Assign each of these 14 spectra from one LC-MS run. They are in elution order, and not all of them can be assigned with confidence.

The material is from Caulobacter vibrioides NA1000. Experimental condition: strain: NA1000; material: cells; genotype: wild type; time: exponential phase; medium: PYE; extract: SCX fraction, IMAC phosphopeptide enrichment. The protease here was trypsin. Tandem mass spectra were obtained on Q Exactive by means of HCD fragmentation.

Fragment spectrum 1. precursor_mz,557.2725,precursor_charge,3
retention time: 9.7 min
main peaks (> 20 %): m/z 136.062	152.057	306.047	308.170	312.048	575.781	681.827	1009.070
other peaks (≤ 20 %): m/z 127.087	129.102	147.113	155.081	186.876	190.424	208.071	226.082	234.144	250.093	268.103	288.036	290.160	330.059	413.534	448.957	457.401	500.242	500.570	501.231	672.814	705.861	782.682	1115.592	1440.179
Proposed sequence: GLHPDGRPGAPDHESK
Match confidence: high, 90%
PTMs: none | Error: -0.7 ppm | Cleavages seen: 6 of 15 | Observed mass: 1668.796 Da
Assigned peaks:
147.113: y1+
234.144: y2+
500.242: y4+
575.781: y11++
681.827: y13++
500.570: y14+++
308.170: b3+
129.102: y1-H2O+
672.814: y13-H2O++
290.160: b3-H2O+

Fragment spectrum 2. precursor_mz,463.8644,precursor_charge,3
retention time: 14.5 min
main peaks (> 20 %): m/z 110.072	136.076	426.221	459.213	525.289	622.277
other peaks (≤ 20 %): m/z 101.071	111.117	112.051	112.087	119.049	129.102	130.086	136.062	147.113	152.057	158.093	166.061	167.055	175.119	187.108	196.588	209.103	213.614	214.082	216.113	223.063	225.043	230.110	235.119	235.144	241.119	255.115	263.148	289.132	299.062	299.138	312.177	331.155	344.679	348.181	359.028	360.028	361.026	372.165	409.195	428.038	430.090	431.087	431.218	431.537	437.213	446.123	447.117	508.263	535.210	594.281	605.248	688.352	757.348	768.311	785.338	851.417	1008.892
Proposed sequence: RCAQY[+79.9663]YVNHR
Match confidence: low, 45%
Also possible: RCAQYY[+79.9663]VNHR, low, 40%
Too few site-determining ions to place the modification firmly.
Observed mass: 1388.571 Da
Assigned peaks (first sequence):
175.119: y1+
312.177: y2+
426.221: y3+
213.614: y3++
525.289: y4+
263.148: y4++
688.352: y5+
344.679: y5++
331.155: b3+
459.213: b4+
230.110: b4++
158.093: y1-NH3+
409.195: y3-NH3+
508.263: y4-NH3+
431.218: a4+
101.071: imm(Q)
110.072: imm(H)
112.087: imm(R-NH3)
136.076: imm(Y)

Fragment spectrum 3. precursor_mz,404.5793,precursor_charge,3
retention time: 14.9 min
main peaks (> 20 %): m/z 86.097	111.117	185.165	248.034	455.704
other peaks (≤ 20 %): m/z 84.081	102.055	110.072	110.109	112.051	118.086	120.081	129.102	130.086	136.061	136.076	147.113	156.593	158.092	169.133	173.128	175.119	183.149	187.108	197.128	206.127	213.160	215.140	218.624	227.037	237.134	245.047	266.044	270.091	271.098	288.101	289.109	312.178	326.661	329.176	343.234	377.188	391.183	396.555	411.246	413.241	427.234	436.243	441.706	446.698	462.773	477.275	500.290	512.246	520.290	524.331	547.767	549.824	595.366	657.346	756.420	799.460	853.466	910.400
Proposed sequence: IVSLYRHPVK
Match confidence: moderate, 70%
Observed mass: 1210.716 Da
Assigned peaks:
147.113: y1+
343.234: y3+
799.460: y6+
500.290: y8++
549.824: y9++
213.160: b2+
129.102: y1-H2O+
130.086: y1-NH3+
185.165: a2+
520.290: internal SLYR
84.081: imm(K-NH3)
86.097: imm(L/I)
110.072: imm(H)
136.076: imm(Y)

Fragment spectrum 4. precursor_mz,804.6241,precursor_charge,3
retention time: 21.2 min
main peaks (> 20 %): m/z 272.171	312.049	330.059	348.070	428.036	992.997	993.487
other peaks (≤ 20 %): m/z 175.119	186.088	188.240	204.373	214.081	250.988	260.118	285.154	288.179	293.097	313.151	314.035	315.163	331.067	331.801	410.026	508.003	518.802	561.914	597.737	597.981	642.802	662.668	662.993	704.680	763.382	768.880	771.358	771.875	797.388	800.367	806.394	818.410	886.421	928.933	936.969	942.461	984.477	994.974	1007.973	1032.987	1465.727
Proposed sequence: unknown
Observed mass: 2410.850 Da

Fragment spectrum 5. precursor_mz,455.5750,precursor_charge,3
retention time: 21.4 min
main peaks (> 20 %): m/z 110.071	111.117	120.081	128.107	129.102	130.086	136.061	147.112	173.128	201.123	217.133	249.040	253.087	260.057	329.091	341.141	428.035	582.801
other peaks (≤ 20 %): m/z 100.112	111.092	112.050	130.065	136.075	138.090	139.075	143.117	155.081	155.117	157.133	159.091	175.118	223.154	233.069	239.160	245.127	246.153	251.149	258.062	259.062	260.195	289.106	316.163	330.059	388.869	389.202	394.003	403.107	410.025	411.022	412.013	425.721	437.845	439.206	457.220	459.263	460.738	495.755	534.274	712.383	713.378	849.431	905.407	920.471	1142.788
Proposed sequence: VTPFAHEWHLK
Match confidence: very high, 99%
PTMs: none | Error: -0.4 ppm | Cleavages seen: 7 of 10 | Observed mass: 1363.703 Da
Assigned peaks:
147.112: y1+
260.195: y2+
712.383: y5+
849.431: y6+
920.471: y7+
460.738: y7++
534.274: y8++
582.801: y9++
388.869: y9+++
201.123: b2+
129.102: y1-H2O+
130.086: y1-NH3+
173.128: a2+
316.163: internal PFA
110.071: imm(H)
120.081: imm(F)
159.091: imm(W)
389.202: y9+++ isotope

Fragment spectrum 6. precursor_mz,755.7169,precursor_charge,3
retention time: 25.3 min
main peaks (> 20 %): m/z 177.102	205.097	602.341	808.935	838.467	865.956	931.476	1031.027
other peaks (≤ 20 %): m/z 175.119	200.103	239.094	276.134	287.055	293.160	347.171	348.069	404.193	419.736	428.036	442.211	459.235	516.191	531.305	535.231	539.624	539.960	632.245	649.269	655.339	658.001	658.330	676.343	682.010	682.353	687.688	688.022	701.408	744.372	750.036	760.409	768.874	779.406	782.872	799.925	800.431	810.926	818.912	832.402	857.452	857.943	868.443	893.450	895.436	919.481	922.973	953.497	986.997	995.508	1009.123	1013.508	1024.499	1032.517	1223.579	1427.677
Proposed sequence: GFAQMNPPIREADHVAGIWR
Match confidence: very high, 99%
PTMs: none | Error: +0.7 ppm | Cleavages seen: 13 of 19 | Observed mass: 2264.129 Da
Assigned peaks:
175.119: y1+
531.305: y4+
602.341: y5+
701.408: y6+
838.467: y7+
419.736: y7++
953.497: y8+
655.339: y11++
760.409: y13++
808.935: y14++
865.956: y15++
931.476: y16++
995.508: y17++
1031.027: y18++
687.688: y18+++
205.097: b2+
276.134: b3+
404.193: b4+
535.231: b5+
649.269: b6+
1427.677: b13+
782.872: b14++
832.402: b15++
293.160: y5-NH3++
799.925: y14-H2O++
800.431: y14-NH3++
857.452: y15-NH3++
922.973: y16-NH3++
986.997: y17-NH3++
632.245: b6-NH3+
177.102: a2+
750.036: parent-NH3+++
200.103: internal AQ
347.171: internal FAQ
682.353: internal PIREAD
688.022: y18+++ isotope

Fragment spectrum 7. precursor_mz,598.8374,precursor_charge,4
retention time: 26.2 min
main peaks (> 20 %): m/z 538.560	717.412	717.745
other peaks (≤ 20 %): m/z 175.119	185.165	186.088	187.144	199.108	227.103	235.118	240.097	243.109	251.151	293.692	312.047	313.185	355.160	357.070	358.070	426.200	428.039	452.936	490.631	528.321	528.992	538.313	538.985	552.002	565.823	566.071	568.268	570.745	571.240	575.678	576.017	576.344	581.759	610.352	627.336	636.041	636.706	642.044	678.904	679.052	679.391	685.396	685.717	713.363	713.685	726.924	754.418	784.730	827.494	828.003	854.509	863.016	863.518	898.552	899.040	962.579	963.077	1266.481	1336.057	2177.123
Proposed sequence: GGQPEQAAAILGRPFAIEGVVRR
Match confidence: high, 90%
PTMs: none | Error: +2.9 ppm | Cleavages seen: 10 of 22 | Observed mass: 2391.320 Da
Assigned peaks:
175.119: y1+
293.692: y5++
678.904: y12++
452.936: y12+++
490.631: y13+++
528.321: y14+++
827.494: y15++
552.002: y15+++
863.016: y16++
575.678: y16+++
898.552: y17++
962.579: y18++
642.044: y18+++
717.412: y20+++
538.313: y20++++
243.109: b3+
726.924: y13-NH3++
854.509: y16-NH3++
355.160: internal QPE
426.200: internal PEQA
568.268: internal PEQAAA
538.560: y20++++ isotope
576.017: y16+++ isotope
717.745: y20+++ isotope
828.003: y15++ isotope

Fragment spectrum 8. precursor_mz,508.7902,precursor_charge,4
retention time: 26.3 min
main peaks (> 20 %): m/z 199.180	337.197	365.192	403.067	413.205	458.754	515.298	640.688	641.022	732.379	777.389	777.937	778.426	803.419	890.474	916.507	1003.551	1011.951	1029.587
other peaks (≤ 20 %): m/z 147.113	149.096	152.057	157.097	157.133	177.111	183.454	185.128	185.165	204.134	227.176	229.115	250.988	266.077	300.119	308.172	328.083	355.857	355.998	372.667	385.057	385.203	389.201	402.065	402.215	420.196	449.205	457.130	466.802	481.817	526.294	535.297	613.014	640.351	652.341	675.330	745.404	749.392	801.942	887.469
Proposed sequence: IGGLHPSDLIILAGRPSMGK
Match confidence: very high, 99%
PTMs: none | Error: +0.9 ppm | Cleavages seen: 10 of 19 | Observed mass: 2031.132 Da
Assigned peaks:
147.113: y1+
204.134: y2+
732.379: y7+
803.419: y8+
402.215: y8++
916.507: y9+
458.754: y9++
1029.587: y10+
515.298: y10++
777.937: y15++
640.351: y19+++
777.389: b8+
389.201: b8++
890.474: b9+
1003.551: b10+
749.392: a8+
157.133: internal LA-CO
185.128: internal LA
199.180: internal LI-CO
227.176: internal LI
300.119: internal PSD
308.172: internal GLH
365.192: internal GGLH
413.205: internal PSDL

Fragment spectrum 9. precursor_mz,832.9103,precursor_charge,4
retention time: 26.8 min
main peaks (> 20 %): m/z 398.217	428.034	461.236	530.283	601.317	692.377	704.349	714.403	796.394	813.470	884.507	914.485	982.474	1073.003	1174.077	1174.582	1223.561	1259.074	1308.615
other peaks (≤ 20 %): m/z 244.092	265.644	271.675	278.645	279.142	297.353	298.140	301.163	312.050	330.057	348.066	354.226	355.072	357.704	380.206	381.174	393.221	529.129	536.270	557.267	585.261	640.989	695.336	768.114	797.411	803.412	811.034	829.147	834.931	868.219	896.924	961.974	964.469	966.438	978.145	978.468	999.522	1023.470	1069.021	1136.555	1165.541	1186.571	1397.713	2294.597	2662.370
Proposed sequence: FIHPEATWPDTLEADHANVGQDAVIAHFAR
Match confidence: very high, 99%
PTMs: none | Error: +1.8 ppm | Cleavages seen: 15 of 29 | Observed mass: 3327.612 Da
Assigned peaks:
393.221: y3+
530.283: y4+
265.644: y4++
601.317: y5+
301.163: y5++
714.403: y6+
357.704: y6++
813.470: y7+
884.507: y8+
999.522: y9+
1397.713: y13+
803.412: y15++
640.989: y18+++
1174.077: y22++
398.217: b3+
796.394: b7+
982.474: b8+
966.438: b17++
1023.470: b18++
1073.003: b19++
1165.541: b21++
1308.615: y24-H2O++
380.206: b3-H2O+
964.469: b8-H2O+
244.092: internal QD
298.140: internal PEA
585.261: internal PEATW

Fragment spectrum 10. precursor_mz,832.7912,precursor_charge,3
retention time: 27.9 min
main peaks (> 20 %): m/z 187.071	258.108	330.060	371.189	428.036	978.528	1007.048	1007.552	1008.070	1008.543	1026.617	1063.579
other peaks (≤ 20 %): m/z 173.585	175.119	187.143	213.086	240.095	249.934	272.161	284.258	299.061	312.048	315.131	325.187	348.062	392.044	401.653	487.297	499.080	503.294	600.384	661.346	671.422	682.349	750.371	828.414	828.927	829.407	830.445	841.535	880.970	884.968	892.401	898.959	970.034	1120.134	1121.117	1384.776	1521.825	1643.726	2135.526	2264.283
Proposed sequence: DAALLGPVTHHMNLGQGLAIQALR
Match confidence: very high, 99%
PTMs: none | Error: +3.5 ppm | Cleavages seen: 13 of 23 | Observed mass: 2495.352 Da
Assigned peaks:
175.119: y1+
487.297: y4+
600.384: y5+
671.422: y6+
841.535: y8+
1026.617: y10+
1384.776: y13+
1521.825: y14+
978.528: y18++
1007.048: y19++
1063.579: y20++
1120.134: y21++
187.071: b2+
258.108: b3+
371.189: b4+
828.414: b16++
970.034: y18-NH3++
240.095: b3-H2O+
1007.552: y19++ isotope

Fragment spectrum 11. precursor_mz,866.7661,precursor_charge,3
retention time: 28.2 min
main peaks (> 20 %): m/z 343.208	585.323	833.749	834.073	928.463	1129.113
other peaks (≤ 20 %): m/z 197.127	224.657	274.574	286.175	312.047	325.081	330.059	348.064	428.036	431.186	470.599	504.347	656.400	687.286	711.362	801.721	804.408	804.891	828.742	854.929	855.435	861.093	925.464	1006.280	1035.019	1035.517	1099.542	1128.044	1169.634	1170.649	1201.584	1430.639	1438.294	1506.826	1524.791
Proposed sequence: VPFGENVFTWHDPAALVGGGESRR
Match confidence: high, 90%
PTMs: none | Error: -0.4 ppm | Cleavages seen: 10 of 23 | Observed mass: 2597.276 Da
Assigned peaks:
1169.634: y12+
585.323: y12++
711.362: y14++
804.408: y15++
854.929: y16++
928.463: y17++
1035.019: y19++
1099.542: y20++
1128.044: y21++
1201.584: y22++
833.749: y23+++
197.127: b2+
861.093: parent-NH3+++
855.435: y16++ isotope
1035.517: y19++ isotope

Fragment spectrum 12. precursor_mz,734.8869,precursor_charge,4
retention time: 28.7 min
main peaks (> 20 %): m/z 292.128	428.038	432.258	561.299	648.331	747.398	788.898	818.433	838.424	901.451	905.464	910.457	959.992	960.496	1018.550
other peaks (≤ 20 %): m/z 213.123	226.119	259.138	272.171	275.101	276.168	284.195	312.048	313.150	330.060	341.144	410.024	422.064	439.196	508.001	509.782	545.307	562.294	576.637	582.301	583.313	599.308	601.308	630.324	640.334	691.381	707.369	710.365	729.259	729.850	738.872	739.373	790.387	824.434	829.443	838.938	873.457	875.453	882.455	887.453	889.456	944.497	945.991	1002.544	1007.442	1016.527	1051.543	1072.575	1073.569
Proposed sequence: YQFKPTRPFAPGGEVSGVISAVSEGVTR
Match confidence: very high, 99%
PTMs: none | Error: -0.2 ppm | Cleavages seen: 15 of 27 | Observed mass: 2935.518 Da
Assigned peaks:
276.168: y2+
432.258: y4+
561.299: y5+
648.331: y6+
747.398: y7+
818.433: y8+
905.464: y9+
292.128: b2+
439.196: b3+
1018.550: b8+
509.782: b8++
583.313: b9++
788.898: b14++
838.424: b15++
910.457: b17++
959.992: b18++
640.334: b18+++
1016.527: b19++
259.138: y2-NH3+
630.324: y6-H2O+
887.453: y9-H2O+
275.101: b2-NH3+
829.443: b15-H2O++
901.451: b17-H2O++
1051.543: b20-NH3++
226.119: internal APG
341.144: internal PGGE
960.496: b18++ isotope

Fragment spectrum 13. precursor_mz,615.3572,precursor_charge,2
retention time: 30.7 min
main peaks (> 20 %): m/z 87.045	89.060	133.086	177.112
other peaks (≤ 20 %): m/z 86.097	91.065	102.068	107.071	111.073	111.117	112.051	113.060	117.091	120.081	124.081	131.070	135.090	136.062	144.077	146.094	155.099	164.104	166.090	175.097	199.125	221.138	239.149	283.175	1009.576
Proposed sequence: no peptide assigned
Observed mass: 1228.700 Da

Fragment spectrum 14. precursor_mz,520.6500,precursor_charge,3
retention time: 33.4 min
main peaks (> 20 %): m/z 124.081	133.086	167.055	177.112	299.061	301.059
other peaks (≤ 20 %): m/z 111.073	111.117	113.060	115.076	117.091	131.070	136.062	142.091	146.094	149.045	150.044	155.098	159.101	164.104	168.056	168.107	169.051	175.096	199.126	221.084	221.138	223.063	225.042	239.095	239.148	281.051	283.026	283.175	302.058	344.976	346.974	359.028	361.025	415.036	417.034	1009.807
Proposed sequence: none found
Observed mass: 1558.928 Da